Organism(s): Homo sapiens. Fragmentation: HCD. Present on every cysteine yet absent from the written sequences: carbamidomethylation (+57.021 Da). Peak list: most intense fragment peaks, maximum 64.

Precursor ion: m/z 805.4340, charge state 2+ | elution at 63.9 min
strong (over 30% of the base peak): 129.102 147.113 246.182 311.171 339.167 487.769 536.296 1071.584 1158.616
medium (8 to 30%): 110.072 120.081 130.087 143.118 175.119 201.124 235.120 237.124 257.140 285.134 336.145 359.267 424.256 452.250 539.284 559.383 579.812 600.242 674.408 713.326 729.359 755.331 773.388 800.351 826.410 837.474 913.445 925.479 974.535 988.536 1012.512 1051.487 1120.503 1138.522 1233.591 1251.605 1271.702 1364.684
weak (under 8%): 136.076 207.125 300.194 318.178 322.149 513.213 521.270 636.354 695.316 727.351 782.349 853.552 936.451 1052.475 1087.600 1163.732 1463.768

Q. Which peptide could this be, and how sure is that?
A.
1) [-17.0265]-QGAVISPHYDSLLVK (prob. 99%)

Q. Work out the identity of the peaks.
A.
- a4, 311.171
- b4, 339.167
- y9, 1071.584
- y1, 147.113
- y10, 1158.616
- y1-H2O, 129.102
- y2, 246.182
- y9++, 536.296
- y8++, 487.769
- Imm-H, 110.072
- y1-NH3, 130.087
- b13, 1364.684
- b12, 1251.605
- y7, 837.474
- y8, 974.535
- b12-H2O, 1233.591
- b5, 452.250
- b11, 1138.522
- int. IS, 201.124
- a5, 424.256
- int. PH, 235.120
- b6, 539.284
- y11, 1271.702
- int. PHYDSL, 713.326
- y10++, 579.812
- y5, 559.383
- b8, 773.388
- b10, 1051.487
- y6, 674.408
- b11-H2O, 1120.503
- int. PHYDS, 600.242
- y3, 359.267
- Imm-Y, 136.076
- int. PHYD, 513.213
- int. PH-CO, 207.125
- b6-H2O, 521.270
- b9, 936.451
- y11++, 636.354
- int. VIS, 300.194
- b14, 1463.768
- int. SPH, 322.149